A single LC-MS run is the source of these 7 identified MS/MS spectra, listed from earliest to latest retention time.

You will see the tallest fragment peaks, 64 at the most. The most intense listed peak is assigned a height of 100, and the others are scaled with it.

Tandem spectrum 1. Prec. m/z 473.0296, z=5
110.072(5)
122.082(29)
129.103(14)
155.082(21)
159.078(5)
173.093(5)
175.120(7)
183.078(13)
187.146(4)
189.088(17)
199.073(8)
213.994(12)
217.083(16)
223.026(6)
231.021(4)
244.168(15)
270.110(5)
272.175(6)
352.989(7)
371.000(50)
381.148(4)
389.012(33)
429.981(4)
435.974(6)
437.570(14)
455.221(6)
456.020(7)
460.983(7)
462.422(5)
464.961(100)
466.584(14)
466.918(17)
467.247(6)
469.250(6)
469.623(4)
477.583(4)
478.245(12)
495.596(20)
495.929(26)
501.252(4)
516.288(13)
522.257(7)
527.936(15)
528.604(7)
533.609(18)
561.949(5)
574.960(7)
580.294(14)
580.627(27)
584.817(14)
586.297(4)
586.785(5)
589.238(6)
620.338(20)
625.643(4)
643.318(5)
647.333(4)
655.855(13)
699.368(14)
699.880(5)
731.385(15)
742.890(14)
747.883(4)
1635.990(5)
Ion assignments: 110.072 imm H; 129.103 y1-H2O; 173.093 a2; 183.078 b2-H2O; 270.110 b3-H2O; 381.148 internal HNE; 437.570 y12(3+); 466.584 y13(3+); 466.918 y13(3+) M+1; 469.623 prec-NH3(5+); 495.596 y14(3+); 495.929 y14(3+) M+1; 516.288 y9(2+); 533.609 y15(3+); 584.817 y10(2+); 586.297 y17(3+); 620.338 y11(2+); 647.333 y12-NH3(2+); 655.855 y12(2+); 699.368 y13(2+); 742.890 y14(2+)
Best candidate: EASESTGTNSSAAHNEELSKALK
Confidence in the match: 90%
Monoisotopic mass: 2360.1092 Da; Mass error: +1.0 ppm

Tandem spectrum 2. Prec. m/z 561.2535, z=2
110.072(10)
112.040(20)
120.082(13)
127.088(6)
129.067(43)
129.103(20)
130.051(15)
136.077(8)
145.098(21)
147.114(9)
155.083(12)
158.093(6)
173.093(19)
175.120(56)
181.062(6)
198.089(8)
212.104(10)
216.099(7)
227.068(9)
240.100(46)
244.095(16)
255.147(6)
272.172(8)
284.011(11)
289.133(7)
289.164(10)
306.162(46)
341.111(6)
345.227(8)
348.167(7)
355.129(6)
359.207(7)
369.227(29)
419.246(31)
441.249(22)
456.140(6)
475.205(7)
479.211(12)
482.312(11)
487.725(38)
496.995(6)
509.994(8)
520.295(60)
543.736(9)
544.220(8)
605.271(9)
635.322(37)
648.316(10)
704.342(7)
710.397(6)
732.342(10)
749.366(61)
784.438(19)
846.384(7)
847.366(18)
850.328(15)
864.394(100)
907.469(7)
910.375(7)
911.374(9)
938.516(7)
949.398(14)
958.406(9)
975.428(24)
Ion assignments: 130.051 b1; 158.093 y1-NH3; 175.120 y1; 216.099 internal QD-CO; 240.100 b2-H2O; 244.095 internal QD; 289.133 y2-NH3; 306.162 y2; 355.129 b3-H2O; 419.246 y3; 487.725 y8-H2O(2+); 520.295 y4; 635.322 y5; 732.342 y6-NH3; 749.366 y6; 846.384 y7-H2O; 847.366 y7-NH3; 864.394 y7; 975.428 y8-NH3
Best candidate: [Acetyl]-SQDNDTLMR
Confidence in the match: 99%
Monoisotopic mass: 1120.4819 Da; Mass error: +9.4 ppm

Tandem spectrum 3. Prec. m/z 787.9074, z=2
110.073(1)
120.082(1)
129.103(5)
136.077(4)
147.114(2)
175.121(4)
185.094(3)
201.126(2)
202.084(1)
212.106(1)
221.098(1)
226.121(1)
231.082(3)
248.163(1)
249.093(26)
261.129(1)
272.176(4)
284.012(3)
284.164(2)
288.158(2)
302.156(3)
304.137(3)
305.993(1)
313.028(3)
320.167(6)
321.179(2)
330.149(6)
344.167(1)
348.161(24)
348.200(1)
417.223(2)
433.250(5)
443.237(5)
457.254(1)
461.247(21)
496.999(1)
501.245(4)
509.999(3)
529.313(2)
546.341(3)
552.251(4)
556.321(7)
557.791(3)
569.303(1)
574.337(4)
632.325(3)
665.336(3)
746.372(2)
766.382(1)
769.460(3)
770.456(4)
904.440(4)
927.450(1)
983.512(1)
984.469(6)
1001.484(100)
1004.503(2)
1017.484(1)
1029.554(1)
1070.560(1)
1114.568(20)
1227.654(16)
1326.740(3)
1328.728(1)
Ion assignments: 175.121 y1; 185.094 b2-CH4SO; 201.126 internal TV; 202.084 internal NS; 221.098 a2; 231.082 b2-H2O; 249.093 b2; 284.164 b3-CH4SO; 320.167 a3; 330.149 b3-H2O; 348.161 b3; 417.223 y3; 433.250 a4; 443.237 b4-H2O; 461.247 b4; 501.245 y9(2+); 546.341 a5; 556.321 b5-H2O; 557.791 y10(2+); 574.337 b5; 1001.484 y9; 1114.568 y10; 1227.654 y11
Best candidate: M[Oxidation]TVILPGTNSQNQR
Confidence in the match: 99%
Monoisotopic mass: 1573.7882 Da; Mass error: +7.6 ppm

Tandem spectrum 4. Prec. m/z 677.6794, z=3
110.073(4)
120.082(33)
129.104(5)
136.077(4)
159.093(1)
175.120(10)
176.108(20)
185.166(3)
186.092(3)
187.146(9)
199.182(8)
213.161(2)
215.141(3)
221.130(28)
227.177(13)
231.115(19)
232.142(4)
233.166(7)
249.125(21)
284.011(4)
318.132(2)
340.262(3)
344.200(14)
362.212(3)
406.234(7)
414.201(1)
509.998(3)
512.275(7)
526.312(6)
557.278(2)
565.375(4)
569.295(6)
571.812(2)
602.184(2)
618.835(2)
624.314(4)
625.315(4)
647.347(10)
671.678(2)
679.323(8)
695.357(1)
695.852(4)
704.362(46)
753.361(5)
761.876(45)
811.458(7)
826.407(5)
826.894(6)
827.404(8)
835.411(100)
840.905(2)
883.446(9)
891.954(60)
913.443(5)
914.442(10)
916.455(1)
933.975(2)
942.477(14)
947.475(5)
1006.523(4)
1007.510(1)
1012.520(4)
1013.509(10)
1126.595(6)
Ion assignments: 110.073 imm H; 120.082 imm F; 175.120 y1; 187.146 internal TI-CO; 215.141 internal TI; 221.130 a2; 231.115 b2-H2O; 249.125 b2; 344.200 b3-H2O; 362.212 b3; 406.234 y6(2+); 512.275 y8(2+); 526.312 y4; 557.278 y14(3+); 569.295 y9(2+); 618.835 y10(2+); 624.314 b5; 647.347 y11(2+); 671.678 prec-H2O(3+); 695.357 y12-H2O(2+); 695.852 y12-NH3(2+); 704.362 y12(2+); 753.361 b13(2+); 761.876 y13(2+); 811.458 y6; 826.407 y14-H2O(2+); 826.894 y14-NH3(2+); 835.411 y14(2+); 883.446 y15-NH3(2+); 891.954 y15(2+); 942.477 y16(2+); 1006.523 y8-NH3
Best candidate: FTIFDNGVNPDREHLTR
Confidence in the match: 99%
Monoisotopic mass: 2029.9970 Da; Mass error: +9.5 ppm

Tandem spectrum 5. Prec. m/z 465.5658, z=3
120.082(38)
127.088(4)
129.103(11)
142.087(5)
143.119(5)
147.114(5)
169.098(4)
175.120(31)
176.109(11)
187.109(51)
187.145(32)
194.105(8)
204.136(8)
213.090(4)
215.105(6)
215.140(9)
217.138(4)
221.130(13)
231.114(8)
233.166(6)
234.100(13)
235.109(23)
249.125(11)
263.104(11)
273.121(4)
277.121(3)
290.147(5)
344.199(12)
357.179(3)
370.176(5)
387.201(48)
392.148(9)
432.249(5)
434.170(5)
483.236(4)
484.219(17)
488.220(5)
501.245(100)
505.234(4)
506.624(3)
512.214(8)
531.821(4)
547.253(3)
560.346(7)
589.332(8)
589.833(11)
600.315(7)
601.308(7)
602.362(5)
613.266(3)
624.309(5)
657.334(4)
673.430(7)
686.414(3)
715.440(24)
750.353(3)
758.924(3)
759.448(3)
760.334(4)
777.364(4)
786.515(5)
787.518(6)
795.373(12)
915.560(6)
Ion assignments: 120.082 imm F; 175.120 y1; 187.145 internal TI-CO; 194.105 y3(2+); 213.090 internal PD; 215.140 internal TI; 221.130 a2; 231.114 b2-H2O; 235.109 internal FD-CO; 249.125 b2; 263.104 internal FD; 273.121 y2-NH3; 290.147 y2; 344.199 b3-H2O; 370.176 y3-NH3; 387.201 y3; 434.170 internal FDNG; 483.236 y4-H2O; 484.219 y4-NH3; 501.245 y4; 600.315 y5; 624.309 b5; 657.334 y6; 777.364 b7-H2O; 795.373 b7
Best candidate: FTIFDNGVNPDR
Confidence in the match: 99%
Monoisotopic mass: 1393.6626 Da; Mass error: +9.3 ppm

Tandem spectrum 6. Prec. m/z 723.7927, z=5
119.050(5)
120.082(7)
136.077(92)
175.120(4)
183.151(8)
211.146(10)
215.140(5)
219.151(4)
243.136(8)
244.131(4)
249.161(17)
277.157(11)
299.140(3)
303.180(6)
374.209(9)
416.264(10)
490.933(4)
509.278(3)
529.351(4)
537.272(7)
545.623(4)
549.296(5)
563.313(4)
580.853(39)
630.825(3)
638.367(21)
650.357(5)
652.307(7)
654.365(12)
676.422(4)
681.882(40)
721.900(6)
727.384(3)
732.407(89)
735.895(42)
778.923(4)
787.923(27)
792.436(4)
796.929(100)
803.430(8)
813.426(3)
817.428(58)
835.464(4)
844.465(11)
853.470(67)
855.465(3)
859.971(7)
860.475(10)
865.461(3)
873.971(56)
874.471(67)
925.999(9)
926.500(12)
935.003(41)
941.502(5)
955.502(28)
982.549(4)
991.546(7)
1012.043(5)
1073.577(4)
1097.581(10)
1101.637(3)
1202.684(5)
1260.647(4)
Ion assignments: 120.082 imm F; 136.077 imm Y; 175.120 y1; 183.151 internal PL-CO; 211.146 internal PL; 215.140 internal LE-CO; 243.136 internal LE; 244.131 b2; 249.161 internal LY-CO; 277.157 internal LY; 303.180 y3; 374.209 internal PLY; 416.264 y4; 490.933 b13(3+); 529.351 y5; 537.272 internal PLYY; 549.296 b10(2+); 580.853 y10(2+); 638.367 y11(2+); 650.357 internal PLYYL; 652.307 b6; 654.365 b12(2+); 676.422 y6; 681.882 y12(2+); 727.384 b13-NH3(2+); 732.407 y13(2+); 735.895 b13(2+); 787.923 y14-H2O(2+); 796.929 y14(2+); 813.426 internal PLYYLY; 817.428 b14(2+); 844.465 y15-H2O(2+); 853.470 y15(2+); 865.461 b15-NH3(2+); 873.971 b15(2+); 874.471 b15(2+) M+1; 925.999 y16-H2O(2+); 926.500 y16-H2O(2+) M+1; 935.003 y16(2+); 955.502 b16(2+); 982.549 y17-H2O(2+); 991.546 y17(2+); 1012.043 b17(2+); 1097.581 b10
Best candidate: DKHGVDKGLFPLYYLYLETSDSLQRFLLAGR
Confidence in the match: 99%
Monoisotopic mass: 3613.8933 Da; Mass error: +9.3 ppm

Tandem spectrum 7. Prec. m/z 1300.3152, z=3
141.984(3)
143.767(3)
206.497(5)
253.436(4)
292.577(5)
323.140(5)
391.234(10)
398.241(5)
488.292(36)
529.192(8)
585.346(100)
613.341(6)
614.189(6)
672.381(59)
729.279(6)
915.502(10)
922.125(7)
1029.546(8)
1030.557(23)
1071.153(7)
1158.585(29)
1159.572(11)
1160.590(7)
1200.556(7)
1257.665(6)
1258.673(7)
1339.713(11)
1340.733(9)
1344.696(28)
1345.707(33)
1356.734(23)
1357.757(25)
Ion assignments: 391.234 y3; 398.241 b4; 488.292 y4; 529.192 internal PDNSD; 585.346 y5; 613.341 b6; 672.381 y6; 915.502 y9; 1029.546 y10; 1158.585 y11; 1257.665 y12; 1258.673 y12 M+1; 1339.713 b12-NH3; 1344.696 y13; 1345.707 y13 M+1; 1356.734 b12
Best candidate: NLGLQSPFLSWLPDNSDAELEEVSVENGSVSPPPFK
Confidence in the match: 90%
Monoisotopic mass: 3897.8949 Da; Mass error: +7.4 ppm

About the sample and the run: Species: Homo sapiens. The protein sample was treated with trypsin for digestion. Ions fragmented via HCD.